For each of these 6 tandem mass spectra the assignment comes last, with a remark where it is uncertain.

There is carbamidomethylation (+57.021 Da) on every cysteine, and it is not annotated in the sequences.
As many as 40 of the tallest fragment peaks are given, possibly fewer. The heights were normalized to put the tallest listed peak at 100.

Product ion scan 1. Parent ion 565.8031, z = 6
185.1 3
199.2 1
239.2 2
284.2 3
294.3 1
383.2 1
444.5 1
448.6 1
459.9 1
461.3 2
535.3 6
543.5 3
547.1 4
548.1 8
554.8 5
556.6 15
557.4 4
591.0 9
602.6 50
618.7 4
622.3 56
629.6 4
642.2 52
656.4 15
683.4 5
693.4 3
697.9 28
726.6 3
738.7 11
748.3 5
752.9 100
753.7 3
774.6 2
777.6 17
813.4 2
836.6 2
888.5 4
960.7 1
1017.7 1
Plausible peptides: {"IAVVGYGSQGHAHAQNLK(+8.01)DNGYDVVIGIR(+10.01)PGR(+10.01)": "low"}
Interpreted peaks: 774.6 y21^3+ | 284.2 b3 | 383.2 b4 | 535.3 b11^2+ | 738.7 b15^2+ | 642.2 b7-H2O

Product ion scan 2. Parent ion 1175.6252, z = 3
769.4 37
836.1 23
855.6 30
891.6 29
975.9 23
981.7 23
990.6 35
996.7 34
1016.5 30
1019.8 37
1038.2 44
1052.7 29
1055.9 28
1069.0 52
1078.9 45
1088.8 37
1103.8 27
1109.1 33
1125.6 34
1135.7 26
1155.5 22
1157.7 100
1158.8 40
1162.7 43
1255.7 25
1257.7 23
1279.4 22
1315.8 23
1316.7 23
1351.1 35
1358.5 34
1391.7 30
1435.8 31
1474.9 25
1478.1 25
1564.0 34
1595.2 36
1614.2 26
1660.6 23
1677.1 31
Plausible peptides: {"LLLAGESTNADVVITEIGGTTGDIESLPFIEAIR(+10.01)": "very low"}
Interpreted peaks: 855.6 y7 | 1279.4 b26^2+ | 1614.2 b32^2+ | 1019.8 b21-H2O^2+ | 1255.7 a13

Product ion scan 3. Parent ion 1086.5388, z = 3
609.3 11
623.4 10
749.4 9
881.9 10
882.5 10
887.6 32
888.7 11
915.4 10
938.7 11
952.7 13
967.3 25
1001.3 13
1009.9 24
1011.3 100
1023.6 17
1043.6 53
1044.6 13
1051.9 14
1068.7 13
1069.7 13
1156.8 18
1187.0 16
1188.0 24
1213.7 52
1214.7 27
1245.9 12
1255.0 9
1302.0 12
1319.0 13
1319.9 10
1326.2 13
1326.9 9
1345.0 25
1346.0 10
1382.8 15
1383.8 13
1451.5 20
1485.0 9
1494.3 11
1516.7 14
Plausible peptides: unassigned

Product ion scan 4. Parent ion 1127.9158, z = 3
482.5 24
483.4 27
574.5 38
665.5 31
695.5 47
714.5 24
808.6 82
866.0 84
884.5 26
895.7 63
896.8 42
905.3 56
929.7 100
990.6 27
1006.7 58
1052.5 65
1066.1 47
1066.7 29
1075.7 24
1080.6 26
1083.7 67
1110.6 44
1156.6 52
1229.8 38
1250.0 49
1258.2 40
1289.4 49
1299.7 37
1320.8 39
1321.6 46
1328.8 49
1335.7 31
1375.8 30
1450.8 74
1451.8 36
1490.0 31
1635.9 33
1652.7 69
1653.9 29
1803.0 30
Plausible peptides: {"ANSNLLNGVTVDYYGAPTPVQQLASINVPEAR(+10.01)": "fairly high"}
Share of listed intensity explained: 40%; Bond coverage: 9 of 31; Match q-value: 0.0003
Interpreted peaks: 482.5 y4 | 695.5 y6 | 808.6 y7 | 895.7 y8 | 1335.7 y12 | 929.7 y18^2+ | 1299.7 y24^2+ | 1083.7 b11 | 1652.7 b16 | 1450.8 b28^2+ | 483.4 b5-NH3 | 1066.7 b11-NH3 | 896.8 y8 isotope | 1653.9 b16 isotope

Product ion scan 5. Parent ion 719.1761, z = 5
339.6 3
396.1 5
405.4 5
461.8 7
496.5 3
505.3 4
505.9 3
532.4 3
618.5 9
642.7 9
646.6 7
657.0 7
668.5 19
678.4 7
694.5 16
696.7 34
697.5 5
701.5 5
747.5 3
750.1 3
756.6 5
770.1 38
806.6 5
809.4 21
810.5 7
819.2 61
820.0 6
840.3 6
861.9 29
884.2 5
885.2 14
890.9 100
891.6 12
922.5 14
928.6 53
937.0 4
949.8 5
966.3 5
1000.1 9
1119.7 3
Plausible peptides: {"HSQIETIISQFNLIDNR(+10.01)PESLLDAIHNNDVK(+8.01)": "fairly high"}
Share of listed intensity explained: 68%; Bond coverage: 8 of 30; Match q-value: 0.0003
Interpreted peaks: 618.5 y16^3+ | 694.5 y18^3+ | 770.1 y20^3+ | 819.2 y21^3+ | 890.9 y23^3+ | 928.6 y24^3+ | 1000.1 y26^3+ | 809.4 b7 | 405.4 b7^2+ | 922.5 b8 | 461.8 b8^2+ | 505.3 b9^2+ | 642.7 b11^2+ | 756.6 b13^2+ | 678.4 b6-H2O | 1119.7 b10-H2O | 885.2 y23-H2O^3+ or y23-NH3^3+ | 810.5 b7 isotope

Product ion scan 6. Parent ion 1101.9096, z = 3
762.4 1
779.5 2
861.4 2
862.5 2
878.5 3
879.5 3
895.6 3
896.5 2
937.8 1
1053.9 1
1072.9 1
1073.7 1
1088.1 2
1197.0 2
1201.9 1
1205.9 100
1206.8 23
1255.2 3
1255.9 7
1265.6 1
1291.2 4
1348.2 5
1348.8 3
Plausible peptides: {"AFDNYNAVPPATGIVHQVNLEYLASVVHVR(+10.01)": "low"}
Interpreted peaks: 895.6 b8 | 896.5 b8 isotope

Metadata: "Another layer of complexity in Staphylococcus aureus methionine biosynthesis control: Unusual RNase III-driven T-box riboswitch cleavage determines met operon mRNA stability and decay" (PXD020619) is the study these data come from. The sample material stems from Staphylococcus aureus subsp. aureus str. Newman. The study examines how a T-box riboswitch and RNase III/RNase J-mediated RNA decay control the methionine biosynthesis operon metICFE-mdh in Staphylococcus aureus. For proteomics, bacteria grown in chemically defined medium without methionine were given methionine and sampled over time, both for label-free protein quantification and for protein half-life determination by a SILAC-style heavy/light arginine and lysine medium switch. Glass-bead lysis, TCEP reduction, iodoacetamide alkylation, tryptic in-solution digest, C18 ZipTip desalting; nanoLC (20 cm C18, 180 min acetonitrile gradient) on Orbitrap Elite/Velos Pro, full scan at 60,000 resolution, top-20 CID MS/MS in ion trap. Cleaved with trypsin. Fragment masses are of low resolution, good to about 0.5 m/z.